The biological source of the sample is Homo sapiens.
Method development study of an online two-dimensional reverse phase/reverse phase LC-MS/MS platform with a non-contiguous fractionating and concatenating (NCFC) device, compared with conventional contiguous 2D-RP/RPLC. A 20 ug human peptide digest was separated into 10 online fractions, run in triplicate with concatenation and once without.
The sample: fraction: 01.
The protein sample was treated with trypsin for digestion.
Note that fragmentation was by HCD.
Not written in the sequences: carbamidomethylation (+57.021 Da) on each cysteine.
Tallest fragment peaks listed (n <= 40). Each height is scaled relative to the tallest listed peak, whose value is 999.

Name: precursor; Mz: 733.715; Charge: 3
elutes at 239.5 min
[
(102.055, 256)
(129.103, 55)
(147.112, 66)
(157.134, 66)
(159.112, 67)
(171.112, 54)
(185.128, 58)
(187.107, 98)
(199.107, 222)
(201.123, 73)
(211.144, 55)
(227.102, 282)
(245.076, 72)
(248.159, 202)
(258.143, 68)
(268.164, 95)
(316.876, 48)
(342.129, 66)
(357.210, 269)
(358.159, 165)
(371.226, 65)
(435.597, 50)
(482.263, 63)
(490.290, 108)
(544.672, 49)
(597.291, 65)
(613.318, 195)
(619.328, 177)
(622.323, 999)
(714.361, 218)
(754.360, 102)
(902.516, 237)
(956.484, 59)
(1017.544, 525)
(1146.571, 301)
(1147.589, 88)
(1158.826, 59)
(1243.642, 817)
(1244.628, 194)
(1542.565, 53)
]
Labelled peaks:
102.055,E immonium
129.103,y1-H2O
147.112,y1
157.134,int. AI-CO
159.112,a2
171.112,int. VA
185.128,int. AI
187.107,b2
199.107,int. EP-CO
227.102,int. EP
245.076,int. ED
248.159,y2
258.143,int. SVA
268.164,b3-H2O
342.129,int. PEN(+0.98)
357.210,b4
358.159,int. IED
371.226,int. SVAI
490.290,y4
613.318,y11-H2O(2+)
619.328,y5
622.323,y11(2+)
714.361,b7
902.516,y8
956.484,b9
1017.544,y9
1243.642,y11
Possible peptides:
* VSVAIEDLEPEN(+0.98)GILELETK 99%
Mods: deamidation on N12 | Chemical formula: C96H159N21O37 | Theoretical neutral mass: 2198.1206 Da | Bond coverage: 10 of 19 | Source protein: A-kinase anchor protein 12 (AKAP12, Q02952) | Protein positions: 1526-1545